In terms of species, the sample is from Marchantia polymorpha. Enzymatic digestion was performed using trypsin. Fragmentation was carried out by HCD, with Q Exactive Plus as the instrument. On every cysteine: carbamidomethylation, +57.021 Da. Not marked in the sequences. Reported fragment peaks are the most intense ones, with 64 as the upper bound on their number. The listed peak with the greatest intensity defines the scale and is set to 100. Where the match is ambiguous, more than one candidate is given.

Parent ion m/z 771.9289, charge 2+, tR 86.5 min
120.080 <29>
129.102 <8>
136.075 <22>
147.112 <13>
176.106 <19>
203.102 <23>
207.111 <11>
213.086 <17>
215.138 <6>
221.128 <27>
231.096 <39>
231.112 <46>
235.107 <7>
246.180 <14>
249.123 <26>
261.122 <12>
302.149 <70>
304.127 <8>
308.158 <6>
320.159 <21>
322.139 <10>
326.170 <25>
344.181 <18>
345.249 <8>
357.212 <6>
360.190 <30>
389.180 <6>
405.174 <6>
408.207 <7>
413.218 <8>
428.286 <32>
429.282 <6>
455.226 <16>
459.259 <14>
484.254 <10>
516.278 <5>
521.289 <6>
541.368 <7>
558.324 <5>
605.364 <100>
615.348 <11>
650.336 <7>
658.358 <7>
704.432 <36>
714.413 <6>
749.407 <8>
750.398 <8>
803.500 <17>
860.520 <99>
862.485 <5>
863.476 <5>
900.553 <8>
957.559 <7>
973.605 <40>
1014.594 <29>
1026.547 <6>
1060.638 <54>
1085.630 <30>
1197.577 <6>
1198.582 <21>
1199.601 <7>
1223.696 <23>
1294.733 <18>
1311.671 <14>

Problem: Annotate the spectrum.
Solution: {"147.112": "y1 +K", "246.180": "y2 +V", "345.249": "y3 +V", "605.364": "y5 +PY", "704.432": "y6 +V", "803.500": "y7 +V", "860.520": "y8 +G", "973.605": "y9 +L", "1060.638": "y10 +S", "1223.696": "y11 +Y", "1294.733": "y12 +A", "249.123": "b2 +FT", "320.159": "b3 +A", "129.102": "y1-H2O", "231.112": "b2-H2O", "302.149": "b3-H2O", "221.128": "a2", "207.111": "internal AY-CO", "235.107": "internal AY", "261.122": "internal PY", "304.127": "internal AYS-H2O", "322.139": "internal AYS", "357.212": "internal SLGV", "360.190": "internal VPY", "459.259": "internal VVPY", "120.080": "immonium F", "136.075": "immonium Y"}

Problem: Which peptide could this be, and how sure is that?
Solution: {"FTAYSLGVVPYVVK": "almost certain"}
Likely interfering peptide: TEIGDYLVELSSSK (2+, m/z 770.89): b2 231.096, b3 344.181, y4 408.207, y5 521.289, y6 650.336, y7 749.407, y8 862.485